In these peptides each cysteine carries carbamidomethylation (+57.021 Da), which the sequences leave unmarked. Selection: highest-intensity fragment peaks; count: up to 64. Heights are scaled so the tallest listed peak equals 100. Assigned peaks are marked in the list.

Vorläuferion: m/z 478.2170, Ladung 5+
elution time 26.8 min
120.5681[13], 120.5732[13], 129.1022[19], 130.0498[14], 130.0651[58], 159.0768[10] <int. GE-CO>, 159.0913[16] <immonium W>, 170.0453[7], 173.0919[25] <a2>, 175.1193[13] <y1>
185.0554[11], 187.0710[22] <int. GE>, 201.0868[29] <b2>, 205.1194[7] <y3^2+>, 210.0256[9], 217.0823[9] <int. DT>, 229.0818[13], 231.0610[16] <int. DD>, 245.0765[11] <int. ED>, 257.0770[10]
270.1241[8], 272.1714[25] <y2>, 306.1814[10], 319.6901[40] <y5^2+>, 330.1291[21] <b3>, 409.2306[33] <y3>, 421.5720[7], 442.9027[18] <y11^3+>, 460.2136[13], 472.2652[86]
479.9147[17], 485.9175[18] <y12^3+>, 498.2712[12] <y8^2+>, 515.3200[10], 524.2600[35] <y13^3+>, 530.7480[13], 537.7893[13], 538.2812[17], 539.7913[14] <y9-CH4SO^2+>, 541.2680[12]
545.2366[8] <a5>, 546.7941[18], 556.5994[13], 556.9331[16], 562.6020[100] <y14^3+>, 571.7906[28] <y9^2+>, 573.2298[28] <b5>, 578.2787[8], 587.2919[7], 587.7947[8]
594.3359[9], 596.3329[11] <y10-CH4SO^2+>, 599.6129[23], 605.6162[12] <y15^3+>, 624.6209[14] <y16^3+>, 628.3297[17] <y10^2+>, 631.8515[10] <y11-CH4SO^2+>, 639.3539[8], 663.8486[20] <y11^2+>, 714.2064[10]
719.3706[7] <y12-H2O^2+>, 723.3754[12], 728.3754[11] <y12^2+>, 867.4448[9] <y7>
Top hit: AEEWGEDDEAIM[Oxidation]KNDTKHPR
Confidence: 99%
Alternatives: none
Molecular formula: C99H151N29O38S
Calculated mass: 2386.0496 Da
Matched intensity: 56%
Cleavages seen: 16 of 19
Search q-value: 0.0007
Neutral mass: 2386.049 Da
Order not shown by the fragments: A1-E2, N14-D15, T16-K17

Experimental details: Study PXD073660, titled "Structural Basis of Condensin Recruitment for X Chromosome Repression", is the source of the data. The sample was obtained from Caenorhabditis elegans. The proteins underwent trypsin digestion. The spectra were recorded on Orbitrap Ascend.